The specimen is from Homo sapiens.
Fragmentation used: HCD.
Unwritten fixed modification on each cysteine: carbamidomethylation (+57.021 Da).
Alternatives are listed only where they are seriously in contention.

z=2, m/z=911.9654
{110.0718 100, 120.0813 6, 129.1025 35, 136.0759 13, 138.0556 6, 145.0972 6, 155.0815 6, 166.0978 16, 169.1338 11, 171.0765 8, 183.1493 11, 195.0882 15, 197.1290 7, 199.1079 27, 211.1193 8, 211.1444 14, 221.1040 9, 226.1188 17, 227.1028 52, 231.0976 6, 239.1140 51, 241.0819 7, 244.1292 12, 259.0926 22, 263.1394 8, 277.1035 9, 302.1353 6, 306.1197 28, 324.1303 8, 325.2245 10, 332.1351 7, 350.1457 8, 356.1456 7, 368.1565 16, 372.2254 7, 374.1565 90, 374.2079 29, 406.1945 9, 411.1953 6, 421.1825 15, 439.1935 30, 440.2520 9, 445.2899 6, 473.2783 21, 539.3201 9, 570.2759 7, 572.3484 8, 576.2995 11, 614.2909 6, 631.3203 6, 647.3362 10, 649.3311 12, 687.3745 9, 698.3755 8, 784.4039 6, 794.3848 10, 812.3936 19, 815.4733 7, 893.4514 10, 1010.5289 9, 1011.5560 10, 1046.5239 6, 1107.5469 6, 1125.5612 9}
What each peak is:
y2 +EE 277.1035
y3 +P 374.1565
y5 +PV 570.2759
y6 +K 698.3755
b2 +HT 239.1140
b3 +E 368.1565
b4 +A 439.1935
b6 +PL 649.3311
b7 +Y 812.3936
b9 +VV 1010.5289
b10 +D 1125.5612
y2-18 259.0926
y3-18 356.1456
y14-17^2 784.4039
b2-18 221.1040
b3-18 350.1457
b4-18 421.1825
b6-18 631.3203
b7-18 794.3848
b8-18 893.4514
b10-18 1107.5469
a2 211.1193
int. PV-28 169.1338
int. PL-28 183.1493
int. PV 197.1290
int. PE-28 199.1079
int. PL 211.1444
int. PE 227.1028
int. TE 231.0976
int. DK 244.1292
int. YV 263.1394
int. TEA 302.1353
int. KPV 325.2245
int. PLY 374.2079
int. VDKP 440.2520
int. PLYV 473.2783
int. PLYVV 572.3484
int. PLYVVD 687.3745
imm. H 110.0718
imm. Y 136.0759
Likeliest peptide: HTEAPLYVVDKPVPEE (0.99)
Formula: C83H127N19O27; Mass error: +0.7 ppm; Measured neutral mass: 1821.916 Da; Residues the ladder does not order: H1-T2, P5-L6, P12-V13